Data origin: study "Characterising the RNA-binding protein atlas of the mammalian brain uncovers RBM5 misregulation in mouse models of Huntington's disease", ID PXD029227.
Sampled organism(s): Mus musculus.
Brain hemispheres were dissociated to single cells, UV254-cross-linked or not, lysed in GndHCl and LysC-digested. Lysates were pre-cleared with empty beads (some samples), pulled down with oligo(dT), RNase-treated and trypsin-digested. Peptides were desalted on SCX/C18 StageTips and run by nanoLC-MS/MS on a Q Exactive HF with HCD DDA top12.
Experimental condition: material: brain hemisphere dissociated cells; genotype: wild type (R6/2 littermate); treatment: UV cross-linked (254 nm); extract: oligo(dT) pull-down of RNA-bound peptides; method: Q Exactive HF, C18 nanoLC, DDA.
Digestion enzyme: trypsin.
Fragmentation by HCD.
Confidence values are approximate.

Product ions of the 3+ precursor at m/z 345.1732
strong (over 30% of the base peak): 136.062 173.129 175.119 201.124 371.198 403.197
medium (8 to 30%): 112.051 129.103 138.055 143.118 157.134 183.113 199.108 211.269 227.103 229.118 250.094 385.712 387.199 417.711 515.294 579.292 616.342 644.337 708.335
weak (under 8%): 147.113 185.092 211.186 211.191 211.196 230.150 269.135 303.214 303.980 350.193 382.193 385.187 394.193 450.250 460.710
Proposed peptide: LDPEEM[Oxidation]KR - 99%
Intensity explained: 47%
Bond coverage: 7 of 7
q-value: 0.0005
Order not fixed by the main ion series: none
Matched peaks: 175.119 = y1, 201.124 = a2, 229.118 = b2, 269.135 = y6^3+, 303.214 = y2, 371.198 = y6-64^2+, 394.193 = y6-18^2+, 403.197 = y6^2+, 450.250 = y3, 460.710 = y7^2+, 515.294 = y4-64, 579.292 = y4, 644.337 = y5-64, 708.335 = y5